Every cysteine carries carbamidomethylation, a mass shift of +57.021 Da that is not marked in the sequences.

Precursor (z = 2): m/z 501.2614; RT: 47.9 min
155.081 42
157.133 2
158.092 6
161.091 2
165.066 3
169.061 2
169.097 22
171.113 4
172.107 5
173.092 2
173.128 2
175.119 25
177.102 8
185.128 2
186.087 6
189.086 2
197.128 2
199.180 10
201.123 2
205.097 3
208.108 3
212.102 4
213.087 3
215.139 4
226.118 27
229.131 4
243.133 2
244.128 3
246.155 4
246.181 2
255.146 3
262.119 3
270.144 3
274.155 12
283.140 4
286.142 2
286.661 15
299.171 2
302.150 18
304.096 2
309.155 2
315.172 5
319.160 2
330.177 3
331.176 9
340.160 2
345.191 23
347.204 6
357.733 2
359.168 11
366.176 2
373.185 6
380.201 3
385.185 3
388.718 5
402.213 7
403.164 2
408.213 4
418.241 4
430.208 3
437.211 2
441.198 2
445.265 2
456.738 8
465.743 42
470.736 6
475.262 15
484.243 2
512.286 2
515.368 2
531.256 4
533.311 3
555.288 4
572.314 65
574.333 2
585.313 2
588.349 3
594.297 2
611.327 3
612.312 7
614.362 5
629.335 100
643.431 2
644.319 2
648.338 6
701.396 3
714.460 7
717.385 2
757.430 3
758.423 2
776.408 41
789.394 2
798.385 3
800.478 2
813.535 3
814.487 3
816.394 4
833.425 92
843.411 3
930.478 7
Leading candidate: APGFGPGATAR
How sure: 99%
Precursor mass error: -0.8 ppm | Backbone bonds with an ion: 10 of 10 | Precursor neutral mass: 1000.508 Da | Order taken from the database: none
Explained peaks: 175.12 -> y1; 246.16 -> y2; 347.20 -> y3; 418.24 -> y4; 475.26 -> y5; 572.31 -> y6; 286.66 -> y6^2; 629.34 -> y7; 315.17 -> y7^2; 776.41 -> y8; 833.43 -> y9; 930.48 -> y10; 465.74 -> y10^2; 169.10 -> b2; 226.12 -> b3; 373.19 -> b4; 430.21 -> b5; 158.09 -> y1-NH3; 229.13 -> y2-NH3; 330.18 -> y3-NH3; 555.29 -> y6-NH3; 611.33 -> y7-H2O; 612.31 -> y7-NH3; 816.39 -> y9-NH3; 408.21 -> y9-H2O^2; 456.74 -> y10-H2O^2; 208.11 -> b3-H2O; 345.19 -> a4; 402.21 -> a5; 155.08 -> int. PG; 173.09 -> int. AT; 177.10 -> int. GF-CO; 205.10 -> int. GF; 212.10 -> int. GPG; 244.13 -> int. ATA; 262.12 -> int. GFG; 283.14 -> int. GPGA; 302.15 -> int. PGF; 359.17 -> int. PGFG

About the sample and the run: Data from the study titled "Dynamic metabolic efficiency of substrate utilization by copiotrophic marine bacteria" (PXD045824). Species listed for the study: Alteromonas macleodii and Ruegeria pomeroyi DSS-3. Digestion: trypsin. Instrument used: Orbitrap Fusion.